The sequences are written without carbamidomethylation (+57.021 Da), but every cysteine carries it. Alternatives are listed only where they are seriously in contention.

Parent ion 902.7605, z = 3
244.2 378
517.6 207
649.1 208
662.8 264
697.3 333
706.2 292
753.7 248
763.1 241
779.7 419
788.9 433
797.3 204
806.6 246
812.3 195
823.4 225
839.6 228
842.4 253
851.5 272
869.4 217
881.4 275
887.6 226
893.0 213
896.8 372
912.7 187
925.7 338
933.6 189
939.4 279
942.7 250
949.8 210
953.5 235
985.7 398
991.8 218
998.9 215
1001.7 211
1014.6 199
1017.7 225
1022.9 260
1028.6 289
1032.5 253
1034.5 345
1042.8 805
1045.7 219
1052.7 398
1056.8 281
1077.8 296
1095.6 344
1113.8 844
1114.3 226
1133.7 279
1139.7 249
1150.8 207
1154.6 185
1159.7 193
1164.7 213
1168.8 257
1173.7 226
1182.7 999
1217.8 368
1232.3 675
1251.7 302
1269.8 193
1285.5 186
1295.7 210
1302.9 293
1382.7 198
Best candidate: HGGMRDLHESGFSLSGSQIDDHVPK [highly likely]
Elemental formula: C114H176N36O39S
Mass error: -0.7 ppm
Bond coverage: 12 of 24
Source protein: Dihydropyrimidinase-related protein 5 isoform X1 (DPYSL5, A0ABM5F8S4)
Protein's organism: Pogona vitticeps
Measured neutral mass: 2705.260 Da
Residues whose order the peaks leave open: G2-E9, S10-F12, G16-Q18, P24-K25
Explained peaks:
- 244.2: y2+
- 517.6: b9++
- 662.8: b12++
- 706.2: b13++
- 763.1: b14++
- 788.9: b22+++
- 806.6: b15++
- 823.4: y7+
- 896.8: p-H2O+++
- 933.6: b18-H2O++ or y8-H2O+
- 942.7: b18++
- 998.9: b19++
- 1056.8: b20++
- 1095.6: y10+
- 1113.8: b21++
- 1164.7: y11-H2O+
- 1173.7: b22-H2O++
- 1182.7: y11+ or b22++
- 1232.3: b23++
- 1285.5: y24++
- 1295.7: y12+
- 1382.7: y13+

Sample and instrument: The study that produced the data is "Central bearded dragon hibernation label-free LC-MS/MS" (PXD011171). Material from Pogona vitticeps was analysed. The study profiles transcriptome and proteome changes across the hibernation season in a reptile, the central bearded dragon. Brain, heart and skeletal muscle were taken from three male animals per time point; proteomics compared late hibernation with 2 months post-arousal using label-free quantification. Tissue homogenized in RIPA buffer with protease inhibitors, trypsin digestion, nanoLC C18 60 min gradient, Orbitrap Fusion Lumos positive DDA, HCD with ion-trap MS2, label-free quantification, Mascot search. Cleavage enzyme: trypsin. Data acquired on Orbitrap Fusion Lumos. The fragment scans are low resolution (about ±0.5 m/z).